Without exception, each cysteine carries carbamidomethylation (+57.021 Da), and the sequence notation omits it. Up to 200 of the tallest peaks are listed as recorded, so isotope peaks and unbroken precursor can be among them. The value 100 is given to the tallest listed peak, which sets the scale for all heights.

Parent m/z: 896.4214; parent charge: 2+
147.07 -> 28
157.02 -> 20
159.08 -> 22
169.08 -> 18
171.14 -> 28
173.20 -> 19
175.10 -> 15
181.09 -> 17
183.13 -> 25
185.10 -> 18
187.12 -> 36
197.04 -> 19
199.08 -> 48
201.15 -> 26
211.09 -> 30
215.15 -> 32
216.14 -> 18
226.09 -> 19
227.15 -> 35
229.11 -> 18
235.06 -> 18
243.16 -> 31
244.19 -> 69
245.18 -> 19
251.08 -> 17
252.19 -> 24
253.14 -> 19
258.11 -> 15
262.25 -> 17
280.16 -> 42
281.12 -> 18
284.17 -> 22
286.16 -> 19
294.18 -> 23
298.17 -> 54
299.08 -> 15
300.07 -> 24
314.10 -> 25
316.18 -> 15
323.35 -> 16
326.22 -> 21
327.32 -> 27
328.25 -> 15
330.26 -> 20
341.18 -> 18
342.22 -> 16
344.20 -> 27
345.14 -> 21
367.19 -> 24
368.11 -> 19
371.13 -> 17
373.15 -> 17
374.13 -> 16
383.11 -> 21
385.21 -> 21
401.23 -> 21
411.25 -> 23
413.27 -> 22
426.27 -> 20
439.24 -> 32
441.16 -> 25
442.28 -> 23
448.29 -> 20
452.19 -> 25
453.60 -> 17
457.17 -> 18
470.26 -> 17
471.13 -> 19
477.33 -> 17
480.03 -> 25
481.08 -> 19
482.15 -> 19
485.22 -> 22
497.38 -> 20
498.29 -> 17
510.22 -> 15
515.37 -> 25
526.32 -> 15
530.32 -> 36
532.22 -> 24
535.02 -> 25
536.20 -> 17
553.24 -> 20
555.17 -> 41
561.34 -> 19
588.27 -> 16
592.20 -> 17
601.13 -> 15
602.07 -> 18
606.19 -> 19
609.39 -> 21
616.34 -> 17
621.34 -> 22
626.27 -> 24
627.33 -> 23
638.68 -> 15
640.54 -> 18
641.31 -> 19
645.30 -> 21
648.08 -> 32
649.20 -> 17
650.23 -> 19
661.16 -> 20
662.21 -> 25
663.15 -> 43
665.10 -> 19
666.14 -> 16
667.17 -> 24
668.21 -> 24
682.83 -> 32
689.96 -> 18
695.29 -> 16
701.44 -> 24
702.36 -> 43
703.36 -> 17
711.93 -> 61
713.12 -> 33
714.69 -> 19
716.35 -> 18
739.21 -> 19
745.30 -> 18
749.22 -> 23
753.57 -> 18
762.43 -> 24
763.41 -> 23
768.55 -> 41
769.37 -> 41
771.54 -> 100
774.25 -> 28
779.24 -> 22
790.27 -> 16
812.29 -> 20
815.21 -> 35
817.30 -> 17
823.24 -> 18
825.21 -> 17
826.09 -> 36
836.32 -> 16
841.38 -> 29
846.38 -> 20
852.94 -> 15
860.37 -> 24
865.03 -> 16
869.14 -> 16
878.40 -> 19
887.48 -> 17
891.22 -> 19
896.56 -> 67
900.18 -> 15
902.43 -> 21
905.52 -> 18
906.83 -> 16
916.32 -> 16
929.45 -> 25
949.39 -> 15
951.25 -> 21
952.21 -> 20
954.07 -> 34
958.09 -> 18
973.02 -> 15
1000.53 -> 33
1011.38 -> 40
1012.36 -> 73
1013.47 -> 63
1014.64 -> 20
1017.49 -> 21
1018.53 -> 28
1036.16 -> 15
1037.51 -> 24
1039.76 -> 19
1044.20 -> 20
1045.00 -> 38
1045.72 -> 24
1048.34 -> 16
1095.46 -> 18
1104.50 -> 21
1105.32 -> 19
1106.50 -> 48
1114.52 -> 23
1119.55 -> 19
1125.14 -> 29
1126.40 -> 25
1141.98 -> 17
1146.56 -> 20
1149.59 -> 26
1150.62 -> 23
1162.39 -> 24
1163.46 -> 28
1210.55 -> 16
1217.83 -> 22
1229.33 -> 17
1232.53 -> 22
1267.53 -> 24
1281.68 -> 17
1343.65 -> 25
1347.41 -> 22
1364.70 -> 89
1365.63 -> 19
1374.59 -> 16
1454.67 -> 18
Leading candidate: YSPTDNNANIFNFFK
Match confidence: very likely, 90%
Calculated mass: 1790.8264 Da
Source protein: Serine/threonine-protein kinase PLK4 (PLK4, O00444)
Position in protein: 420-434
Protein's organism: Homo sapiens
Observed mass: 1790.828 Da
Residues the ladder does not order: Y1-S2, P3-T4, D5-N6
Annotation: y1 = 147.07; b2 = 251.08; y2 = 294.18; y3 = 441.16; y4 = 555.17; a6 = 650.23; b6-NH3 = 661.16; y5 = 702.36; y5 13C = 703.36; y13++ = 771.54; b7-H2O = 774.25; y6 = 815.21; p-H2O++ = 887.48; y7 = 929.45; y8 = 1000.53; y9 = 1114.52; y11 = 1343.65

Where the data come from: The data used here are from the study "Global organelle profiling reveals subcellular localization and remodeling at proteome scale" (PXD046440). Species listed for the study: Homo sapiens and Human coronavirus OC43. Recorded for this sample: strain: HEK293; material: cells. Digestion: trypsin. Peptides were fragmented with HCD and the spectra were recorded on Orbitrap Fusion Lumos. Expect fragment mass errors of up to 0.5 m/z.